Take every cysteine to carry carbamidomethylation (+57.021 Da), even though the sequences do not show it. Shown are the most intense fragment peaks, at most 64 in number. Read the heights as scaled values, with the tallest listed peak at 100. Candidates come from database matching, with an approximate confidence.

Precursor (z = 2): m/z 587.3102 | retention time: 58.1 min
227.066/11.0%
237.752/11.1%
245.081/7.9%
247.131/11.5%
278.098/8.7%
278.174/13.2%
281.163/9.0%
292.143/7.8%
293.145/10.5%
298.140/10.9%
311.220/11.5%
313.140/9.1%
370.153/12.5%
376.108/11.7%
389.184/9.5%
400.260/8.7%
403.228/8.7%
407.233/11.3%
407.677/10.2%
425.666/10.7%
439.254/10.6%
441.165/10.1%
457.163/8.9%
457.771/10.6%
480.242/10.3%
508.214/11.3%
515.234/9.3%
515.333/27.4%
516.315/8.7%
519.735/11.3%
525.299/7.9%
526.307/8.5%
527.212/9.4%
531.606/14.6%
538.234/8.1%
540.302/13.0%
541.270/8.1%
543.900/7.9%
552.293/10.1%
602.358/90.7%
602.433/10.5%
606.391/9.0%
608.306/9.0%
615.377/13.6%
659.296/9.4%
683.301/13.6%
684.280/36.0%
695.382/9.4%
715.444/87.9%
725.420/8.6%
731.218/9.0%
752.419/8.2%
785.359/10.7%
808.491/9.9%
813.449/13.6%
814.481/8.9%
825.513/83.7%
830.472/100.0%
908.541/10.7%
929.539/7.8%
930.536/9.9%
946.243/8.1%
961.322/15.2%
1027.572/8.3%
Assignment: EDVDISINIR (probable)
Modifications: none | Elemental formula: C49H84N14O19 | Matched intensity: 37% | Backbone bonds with an ion: 5 of 9 | Measured neutral mass: 1172.606 Da
Fragment ions:
ion	m/z
y4	515.33
y5 +S	602.36
y6 +I	715.44
y7 +D	830.47
y8 +V	929.54
b2 +ED	245.08
b6	659.30
y7-NH3	813.45
y7-NH3++	407.23
b2-H2O	227.07
b4-H2O	441.17

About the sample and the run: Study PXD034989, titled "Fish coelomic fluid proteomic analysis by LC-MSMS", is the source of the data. The peptides come from proteins digested with trypsin. Note that the instrument was timsTOF Pro.